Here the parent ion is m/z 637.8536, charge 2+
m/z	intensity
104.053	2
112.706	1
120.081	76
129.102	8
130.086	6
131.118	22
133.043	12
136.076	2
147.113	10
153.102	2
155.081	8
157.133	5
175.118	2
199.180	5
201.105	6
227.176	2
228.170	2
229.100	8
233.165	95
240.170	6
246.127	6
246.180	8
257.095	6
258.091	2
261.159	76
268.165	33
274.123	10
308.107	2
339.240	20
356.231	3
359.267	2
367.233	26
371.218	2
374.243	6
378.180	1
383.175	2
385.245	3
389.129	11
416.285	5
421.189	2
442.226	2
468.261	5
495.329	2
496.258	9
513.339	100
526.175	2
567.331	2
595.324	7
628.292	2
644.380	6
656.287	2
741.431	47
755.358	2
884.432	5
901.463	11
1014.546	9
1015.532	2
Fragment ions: 147.113 [y1] | 246.180 [y2] | 359.267 [y3] | 416.285 [y4] | 513.339 [y5] | 644.380 [y6] | 741.431 [y7] | 371.218 [y7^2+] | 901.463 [y8] | 1014.546 [y9] | 261.159 [b2] | 374.243 [b3] | 129.102 [y1-H2O] | 130.086 [y1-NH3] | 228.170 [y2-H2O] | 884.432 [y8-NH3] | 356.231 [b3-H2O] | 233.165 [a2] | 155.081 [internal PG] | 199.180 [internal LL-CO] | 201.105 [internal PM-CO] | 227.176 [internal LL] | 229.100 [internal PM] | 246.127 [internal LC[Carbamidomethyl]-CO] | 258.091 [internal C[Carbamidomethyl]P] | 268.165 [internal PGL] | 274.123 [internal LC[Carbamidomethyl]] | 367.233 [internal PGLV] | 383.175 [internal PMPG] | 389.129 [internal C[Carbamidomethyl]PM] | 496.258 [internal PMPGL] | 595.324 [internal PMPGLV] | 104.053 [Imm-M] | 120.081 [Imm-F] | 133.043 [Imm-C(cam)]
Assignment: FLLC[Carbamidomethyl]PMPGLVK [near certain, 99%]
Molecular formula: C60H99N13O13S2; Calculated mass: 1273.6927 Da; Mass error: -0.0 ppm; Matched intensity: 87%; Source protein: propionyl-CoA carboxylase (SAMN04488557_1054, A0A1I7N249); Observed mass: 1273.693 Da; Stretches of unproven order: F1-L2

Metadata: The sample was prepared from Hyphomicrobium sp. MC8b. Sample conditions: strain: MC8b; material: cells; medium: mineral minimal medium; time: exponential phase; genome: PRJEB40967. The digesting enzyme was trypsin. Source instrument: Q Exactive HF.